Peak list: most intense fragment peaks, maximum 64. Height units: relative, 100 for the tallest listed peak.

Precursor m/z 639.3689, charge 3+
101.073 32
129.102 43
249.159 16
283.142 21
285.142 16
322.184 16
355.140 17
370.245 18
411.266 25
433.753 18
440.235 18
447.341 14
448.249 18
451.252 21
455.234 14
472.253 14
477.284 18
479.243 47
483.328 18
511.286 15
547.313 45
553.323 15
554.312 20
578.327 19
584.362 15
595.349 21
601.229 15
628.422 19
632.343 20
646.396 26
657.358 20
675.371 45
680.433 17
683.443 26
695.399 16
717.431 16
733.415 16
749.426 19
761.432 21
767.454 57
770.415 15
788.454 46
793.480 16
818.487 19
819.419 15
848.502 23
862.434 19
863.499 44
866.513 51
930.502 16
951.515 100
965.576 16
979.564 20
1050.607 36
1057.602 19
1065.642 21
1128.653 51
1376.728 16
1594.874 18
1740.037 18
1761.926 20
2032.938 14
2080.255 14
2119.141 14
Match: GPQEKKVVVYLQKLDTA (99%)
Modified residues: none
Calculated monoisotopic mass: 1915.0779 Da
Error: +3.7 ppm
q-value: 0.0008
From protein: Dipeptidyl peptidase 1 (CTSC, P53634)
Protein's organism: Homo sapiens
Order taken from the database: G1-Q3, E4-V7, K13-D15, T16-A17
Ion assignments:
  951.52 y8
  767.45 b7
  866.51 b8
  1128.65 b10
  788.45 y7
  675.37 y6
  547.31 y5
  863.50 b15^2
  848.50 b8-H2O
  283.14 b3
  657.36 y6-H2O
  749.43 b7-H2O
  483.33 internal LQKL
  433.75 b8^2
  370.25 internal LQK
  965.58 b9

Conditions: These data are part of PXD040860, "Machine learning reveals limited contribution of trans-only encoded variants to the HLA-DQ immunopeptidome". Organism: Homo sapiens. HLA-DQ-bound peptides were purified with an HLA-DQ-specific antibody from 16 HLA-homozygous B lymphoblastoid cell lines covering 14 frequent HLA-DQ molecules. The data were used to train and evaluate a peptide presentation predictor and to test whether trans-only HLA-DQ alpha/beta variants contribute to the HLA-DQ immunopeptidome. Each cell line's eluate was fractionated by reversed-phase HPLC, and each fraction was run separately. Experimental condition: run type: fraction series; strain: IHW09043; material: HLA-homozygous B lymphoblastoid cells; medium: RPMI with 15% fetal bovine serum and sodium pyruvate; extract: HLA-DQ-bound peptides (SPVL3 antibody affinity eluate); fraction: RP-HPLC fraction 22. Take into account that no protease digestion was applied to these peptides. Instrument = TripleTOF 5600.